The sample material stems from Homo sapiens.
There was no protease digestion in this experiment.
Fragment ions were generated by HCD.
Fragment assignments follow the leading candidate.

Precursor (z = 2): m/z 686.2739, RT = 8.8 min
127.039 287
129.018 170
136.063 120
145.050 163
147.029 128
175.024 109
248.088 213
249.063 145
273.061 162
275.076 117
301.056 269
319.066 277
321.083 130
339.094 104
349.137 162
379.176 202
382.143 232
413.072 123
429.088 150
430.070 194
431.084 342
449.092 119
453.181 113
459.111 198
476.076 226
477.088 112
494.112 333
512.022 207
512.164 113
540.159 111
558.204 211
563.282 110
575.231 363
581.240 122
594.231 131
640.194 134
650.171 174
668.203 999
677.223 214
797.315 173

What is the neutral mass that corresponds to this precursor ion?
A neutral mass of 1370.533 Da follows from (m/z − 1.00728) × 2.

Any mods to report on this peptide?
Yes, the peptide has oxidation on M3.

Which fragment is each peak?
248.088 y2 +ND, 349.137 y3 +T, 575.231 y5 +PE, 382.143 b3 +AYM(ox), 453.181 b4 +A, 581.240 b5 +Q, 797.315 b7 +TD, 558.204 y5-NH3

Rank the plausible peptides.
AYM(ox)AQTDPETND
Estimated confidence: very high, 99%
Next best: n/a

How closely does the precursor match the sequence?
Calc. m/z 686.2721, error +2.6 ppm.

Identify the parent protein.
Chromatin target of PRMT1 protein (CHTOP, Q9Y3Y2), residues 237 to 248.

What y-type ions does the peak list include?
y2, y3 and y5.

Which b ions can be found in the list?
b3, b4, b5 and b7.